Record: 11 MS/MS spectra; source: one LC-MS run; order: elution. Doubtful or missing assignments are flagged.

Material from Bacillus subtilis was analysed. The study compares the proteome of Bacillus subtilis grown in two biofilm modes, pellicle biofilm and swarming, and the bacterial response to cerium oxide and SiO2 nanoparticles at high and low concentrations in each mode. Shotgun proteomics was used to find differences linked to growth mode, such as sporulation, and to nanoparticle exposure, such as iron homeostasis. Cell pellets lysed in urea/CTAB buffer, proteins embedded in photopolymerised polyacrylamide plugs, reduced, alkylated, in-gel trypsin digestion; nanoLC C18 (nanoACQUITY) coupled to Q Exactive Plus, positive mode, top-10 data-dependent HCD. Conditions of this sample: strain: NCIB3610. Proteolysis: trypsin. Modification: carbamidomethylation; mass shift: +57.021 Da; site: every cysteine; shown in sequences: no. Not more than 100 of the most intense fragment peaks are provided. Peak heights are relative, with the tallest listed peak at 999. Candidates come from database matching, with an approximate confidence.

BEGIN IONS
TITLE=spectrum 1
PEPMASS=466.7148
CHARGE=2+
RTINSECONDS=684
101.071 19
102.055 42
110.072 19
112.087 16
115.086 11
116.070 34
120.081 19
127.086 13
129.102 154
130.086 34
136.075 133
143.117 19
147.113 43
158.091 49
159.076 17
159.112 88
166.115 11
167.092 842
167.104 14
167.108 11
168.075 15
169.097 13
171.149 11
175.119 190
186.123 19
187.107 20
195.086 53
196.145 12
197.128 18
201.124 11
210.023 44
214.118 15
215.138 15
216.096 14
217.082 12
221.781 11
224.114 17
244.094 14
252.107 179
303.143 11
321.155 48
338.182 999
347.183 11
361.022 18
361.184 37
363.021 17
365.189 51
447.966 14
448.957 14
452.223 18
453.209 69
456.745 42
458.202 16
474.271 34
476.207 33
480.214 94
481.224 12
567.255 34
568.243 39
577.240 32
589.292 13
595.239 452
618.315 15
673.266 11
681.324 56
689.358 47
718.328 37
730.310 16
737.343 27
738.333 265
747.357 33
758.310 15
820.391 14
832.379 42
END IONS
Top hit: not identified

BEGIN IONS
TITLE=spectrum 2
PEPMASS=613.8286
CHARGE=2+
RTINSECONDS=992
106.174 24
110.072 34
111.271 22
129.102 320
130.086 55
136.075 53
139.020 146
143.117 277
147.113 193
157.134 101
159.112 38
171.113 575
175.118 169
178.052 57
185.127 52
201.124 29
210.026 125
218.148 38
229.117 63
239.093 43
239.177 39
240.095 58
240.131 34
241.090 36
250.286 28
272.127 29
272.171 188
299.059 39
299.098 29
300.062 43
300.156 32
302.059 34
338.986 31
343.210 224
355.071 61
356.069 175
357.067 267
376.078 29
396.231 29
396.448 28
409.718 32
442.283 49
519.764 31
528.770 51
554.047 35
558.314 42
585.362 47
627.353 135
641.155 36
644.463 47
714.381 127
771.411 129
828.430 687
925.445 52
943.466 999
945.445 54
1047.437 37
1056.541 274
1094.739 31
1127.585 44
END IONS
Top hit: no peptide assigned

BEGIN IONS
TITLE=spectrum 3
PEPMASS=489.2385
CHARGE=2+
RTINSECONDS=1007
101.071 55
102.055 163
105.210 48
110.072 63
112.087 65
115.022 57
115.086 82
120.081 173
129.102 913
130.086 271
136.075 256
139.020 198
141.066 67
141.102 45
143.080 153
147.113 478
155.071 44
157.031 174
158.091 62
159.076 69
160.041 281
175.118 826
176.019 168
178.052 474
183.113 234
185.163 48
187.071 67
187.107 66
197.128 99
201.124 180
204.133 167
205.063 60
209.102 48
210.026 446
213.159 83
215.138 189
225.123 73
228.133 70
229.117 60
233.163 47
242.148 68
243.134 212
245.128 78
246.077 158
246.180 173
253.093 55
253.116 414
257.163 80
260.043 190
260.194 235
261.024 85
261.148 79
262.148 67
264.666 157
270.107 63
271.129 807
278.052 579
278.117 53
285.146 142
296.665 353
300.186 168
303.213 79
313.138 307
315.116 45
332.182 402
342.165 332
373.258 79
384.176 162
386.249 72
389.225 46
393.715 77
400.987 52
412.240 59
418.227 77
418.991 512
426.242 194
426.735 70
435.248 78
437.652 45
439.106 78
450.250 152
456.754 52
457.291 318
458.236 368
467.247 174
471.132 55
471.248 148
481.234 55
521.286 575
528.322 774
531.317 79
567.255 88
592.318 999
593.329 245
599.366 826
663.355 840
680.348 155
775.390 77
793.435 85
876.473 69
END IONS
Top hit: no confident match

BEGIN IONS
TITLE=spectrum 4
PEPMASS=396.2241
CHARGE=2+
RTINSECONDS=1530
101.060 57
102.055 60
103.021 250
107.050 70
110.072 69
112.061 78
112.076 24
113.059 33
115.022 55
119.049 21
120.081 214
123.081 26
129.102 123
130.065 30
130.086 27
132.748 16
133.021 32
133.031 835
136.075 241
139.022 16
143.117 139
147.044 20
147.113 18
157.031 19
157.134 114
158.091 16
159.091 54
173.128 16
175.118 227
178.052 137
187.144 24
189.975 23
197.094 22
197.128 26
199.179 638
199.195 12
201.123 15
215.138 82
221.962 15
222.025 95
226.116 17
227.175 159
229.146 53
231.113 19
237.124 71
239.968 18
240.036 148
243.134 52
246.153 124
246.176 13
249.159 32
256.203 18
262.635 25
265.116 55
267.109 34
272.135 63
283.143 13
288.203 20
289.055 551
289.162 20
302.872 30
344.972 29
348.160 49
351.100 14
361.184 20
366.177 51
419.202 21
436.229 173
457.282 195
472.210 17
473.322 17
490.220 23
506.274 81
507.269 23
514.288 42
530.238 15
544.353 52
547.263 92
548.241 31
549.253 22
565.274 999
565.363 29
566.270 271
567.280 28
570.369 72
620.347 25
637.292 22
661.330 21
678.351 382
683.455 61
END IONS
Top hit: not identified

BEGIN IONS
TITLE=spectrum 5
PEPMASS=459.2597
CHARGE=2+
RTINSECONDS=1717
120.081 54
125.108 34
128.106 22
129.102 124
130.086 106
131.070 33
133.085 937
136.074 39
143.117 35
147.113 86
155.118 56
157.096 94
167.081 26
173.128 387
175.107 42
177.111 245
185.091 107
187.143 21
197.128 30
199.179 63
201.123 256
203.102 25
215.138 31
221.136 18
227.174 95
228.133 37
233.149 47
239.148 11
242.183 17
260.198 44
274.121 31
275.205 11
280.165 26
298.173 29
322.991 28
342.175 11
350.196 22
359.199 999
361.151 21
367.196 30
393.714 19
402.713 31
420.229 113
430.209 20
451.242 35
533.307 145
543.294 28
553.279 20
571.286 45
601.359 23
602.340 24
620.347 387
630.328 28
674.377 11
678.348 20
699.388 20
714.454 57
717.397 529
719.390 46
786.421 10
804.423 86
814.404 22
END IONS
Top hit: LSPSLCLK
Confidence: 0.99
Taxon: Bacillus subtilis
Annotated peaks: y1-H2O = 129.10 | y1-NH3 = 130.09 | y1 = 147.11 | int SP-CO = 157.10 | int SP-H2O = 167.08 | a2 = 173.13 | int SP = 185.09 | b2 = 201.12 | y2 = 260.20 | int LC = 274.12 | b3-H2O = 280.17 | b3 = 298.17 | y6-H2O^2 = 350.20 | y6^2 = 359.20 | int SLC = 361.15 | b4-H2O = 367.20 | y7-H2O^2 = 393.71 | y7^2 = 402.71 | y3 = 420.23 | y4 = 533.31 | int PSLCL = 571.29 | y5-H2O = 602.34 | y5 = 620.35 | y6-H2O = 699.39 | y6 = 717.40 | y7-H2O = 786.42 | y7 = 804.42

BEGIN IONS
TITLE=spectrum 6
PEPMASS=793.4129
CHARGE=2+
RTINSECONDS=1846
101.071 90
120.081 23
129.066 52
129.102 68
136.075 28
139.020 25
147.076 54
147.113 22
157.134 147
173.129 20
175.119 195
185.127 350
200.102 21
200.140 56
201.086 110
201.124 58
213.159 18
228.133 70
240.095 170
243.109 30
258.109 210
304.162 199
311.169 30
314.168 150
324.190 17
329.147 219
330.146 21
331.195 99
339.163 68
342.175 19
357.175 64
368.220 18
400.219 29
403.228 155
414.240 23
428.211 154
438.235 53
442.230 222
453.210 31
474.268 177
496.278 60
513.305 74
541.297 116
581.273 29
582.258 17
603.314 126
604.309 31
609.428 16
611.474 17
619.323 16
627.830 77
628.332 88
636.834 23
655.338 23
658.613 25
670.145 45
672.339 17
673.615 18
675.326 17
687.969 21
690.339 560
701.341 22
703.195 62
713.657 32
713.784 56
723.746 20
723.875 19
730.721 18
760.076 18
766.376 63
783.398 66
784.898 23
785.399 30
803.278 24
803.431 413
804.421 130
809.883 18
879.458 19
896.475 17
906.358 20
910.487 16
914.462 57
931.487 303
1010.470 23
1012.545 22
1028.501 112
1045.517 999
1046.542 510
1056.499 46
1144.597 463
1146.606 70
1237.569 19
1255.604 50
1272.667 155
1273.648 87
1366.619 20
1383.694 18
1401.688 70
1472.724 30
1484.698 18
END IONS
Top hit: unassigned

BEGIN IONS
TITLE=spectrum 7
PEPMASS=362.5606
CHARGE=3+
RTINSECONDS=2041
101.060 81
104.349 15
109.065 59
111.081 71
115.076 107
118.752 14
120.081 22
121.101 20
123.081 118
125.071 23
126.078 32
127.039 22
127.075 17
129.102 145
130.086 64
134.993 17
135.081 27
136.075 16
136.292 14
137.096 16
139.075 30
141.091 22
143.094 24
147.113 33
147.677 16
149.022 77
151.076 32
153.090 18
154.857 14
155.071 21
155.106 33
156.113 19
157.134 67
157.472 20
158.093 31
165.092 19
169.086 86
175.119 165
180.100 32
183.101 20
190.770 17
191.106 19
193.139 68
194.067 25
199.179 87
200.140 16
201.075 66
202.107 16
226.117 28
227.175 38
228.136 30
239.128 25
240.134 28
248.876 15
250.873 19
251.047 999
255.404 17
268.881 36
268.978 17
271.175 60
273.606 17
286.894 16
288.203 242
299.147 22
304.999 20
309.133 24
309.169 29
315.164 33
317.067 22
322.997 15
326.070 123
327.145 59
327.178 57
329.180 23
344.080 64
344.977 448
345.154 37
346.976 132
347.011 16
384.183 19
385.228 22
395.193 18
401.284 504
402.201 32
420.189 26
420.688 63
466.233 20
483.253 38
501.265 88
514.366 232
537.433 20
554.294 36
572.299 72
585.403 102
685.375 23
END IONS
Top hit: none found

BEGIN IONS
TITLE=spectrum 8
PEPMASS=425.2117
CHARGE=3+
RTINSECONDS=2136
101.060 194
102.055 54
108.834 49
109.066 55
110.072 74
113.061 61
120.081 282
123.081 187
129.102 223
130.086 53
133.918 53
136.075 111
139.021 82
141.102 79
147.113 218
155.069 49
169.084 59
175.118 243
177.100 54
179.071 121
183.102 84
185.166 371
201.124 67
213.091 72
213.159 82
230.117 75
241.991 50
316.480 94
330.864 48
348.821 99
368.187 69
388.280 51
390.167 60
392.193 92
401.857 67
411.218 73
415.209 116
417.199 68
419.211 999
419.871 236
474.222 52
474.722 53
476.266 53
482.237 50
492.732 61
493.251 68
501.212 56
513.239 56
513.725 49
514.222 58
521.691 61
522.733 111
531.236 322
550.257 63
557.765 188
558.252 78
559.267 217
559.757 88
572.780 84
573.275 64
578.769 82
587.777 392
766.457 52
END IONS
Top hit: unknown

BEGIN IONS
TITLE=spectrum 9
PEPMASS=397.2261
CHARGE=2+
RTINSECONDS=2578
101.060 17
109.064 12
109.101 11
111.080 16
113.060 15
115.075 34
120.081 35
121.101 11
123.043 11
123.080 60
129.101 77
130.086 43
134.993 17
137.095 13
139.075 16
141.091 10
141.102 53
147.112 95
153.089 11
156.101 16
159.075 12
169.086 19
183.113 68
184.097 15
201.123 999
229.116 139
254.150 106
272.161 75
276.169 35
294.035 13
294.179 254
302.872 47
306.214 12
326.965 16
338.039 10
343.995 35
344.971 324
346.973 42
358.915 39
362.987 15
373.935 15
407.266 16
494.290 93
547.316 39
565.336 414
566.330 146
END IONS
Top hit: DLASIFK
Confidence: 0.80
Other contenders: DLAISFK - 0.10
Annotated peaks for the first candidate: imm. F = 120.08 | y1-H2O = 129.10 | y1-NH3 = 130.09 | y1 = 147.11 | int AS = 159.08 | a2 = 201.12 | b2 = 229.12 | a3 = 272.16 | y2-H2O = 276.17 | y2 = 294.18 | y3 = 407.27 | y4 = 494.29 | y5-H2O = 547.32 | y5 = 565.34

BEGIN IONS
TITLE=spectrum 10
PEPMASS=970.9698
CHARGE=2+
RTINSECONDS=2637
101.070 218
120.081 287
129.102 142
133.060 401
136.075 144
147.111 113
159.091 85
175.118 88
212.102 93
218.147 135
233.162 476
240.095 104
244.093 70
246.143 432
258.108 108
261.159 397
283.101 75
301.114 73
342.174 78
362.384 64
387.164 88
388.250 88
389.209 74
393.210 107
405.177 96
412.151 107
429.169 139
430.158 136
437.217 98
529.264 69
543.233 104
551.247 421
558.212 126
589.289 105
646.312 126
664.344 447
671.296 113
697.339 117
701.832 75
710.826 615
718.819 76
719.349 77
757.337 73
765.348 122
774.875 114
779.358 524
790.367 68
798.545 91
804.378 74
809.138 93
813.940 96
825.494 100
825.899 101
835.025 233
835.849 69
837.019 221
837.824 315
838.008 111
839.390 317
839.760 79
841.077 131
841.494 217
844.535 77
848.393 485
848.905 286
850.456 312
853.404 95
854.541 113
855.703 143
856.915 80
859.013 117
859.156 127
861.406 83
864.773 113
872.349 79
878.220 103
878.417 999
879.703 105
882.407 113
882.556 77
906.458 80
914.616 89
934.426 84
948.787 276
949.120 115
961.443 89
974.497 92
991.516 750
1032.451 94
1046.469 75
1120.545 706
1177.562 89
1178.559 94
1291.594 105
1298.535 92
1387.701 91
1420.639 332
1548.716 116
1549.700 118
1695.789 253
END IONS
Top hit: no confident match

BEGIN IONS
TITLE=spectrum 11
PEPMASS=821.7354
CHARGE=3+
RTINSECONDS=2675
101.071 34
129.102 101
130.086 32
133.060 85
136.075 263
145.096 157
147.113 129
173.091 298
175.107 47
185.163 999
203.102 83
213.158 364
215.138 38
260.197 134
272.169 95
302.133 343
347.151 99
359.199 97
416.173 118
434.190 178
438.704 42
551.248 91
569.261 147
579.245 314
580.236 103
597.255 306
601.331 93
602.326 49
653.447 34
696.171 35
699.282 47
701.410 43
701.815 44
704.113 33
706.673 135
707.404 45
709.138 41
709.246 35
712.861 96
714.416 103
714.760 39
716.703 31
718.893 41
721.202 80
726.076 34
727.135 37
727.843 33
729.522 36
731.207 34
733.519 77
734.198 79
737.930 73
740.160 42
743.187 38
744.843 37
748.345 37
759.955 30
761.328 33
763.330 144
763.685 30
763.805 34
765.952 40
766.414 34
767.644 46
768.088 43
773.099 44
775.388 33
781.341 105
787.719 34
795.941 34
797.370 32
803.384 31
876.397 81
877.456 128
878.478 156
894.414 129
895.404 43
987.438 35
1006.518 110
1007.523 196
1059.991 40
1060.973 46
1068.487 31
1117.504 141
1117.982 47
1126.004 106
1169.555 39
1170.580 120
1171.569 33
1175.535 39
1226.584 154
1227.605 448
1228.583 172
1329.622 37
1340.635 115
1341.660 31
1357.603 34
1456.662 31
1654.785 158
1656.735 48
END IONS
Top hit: no peptide assigned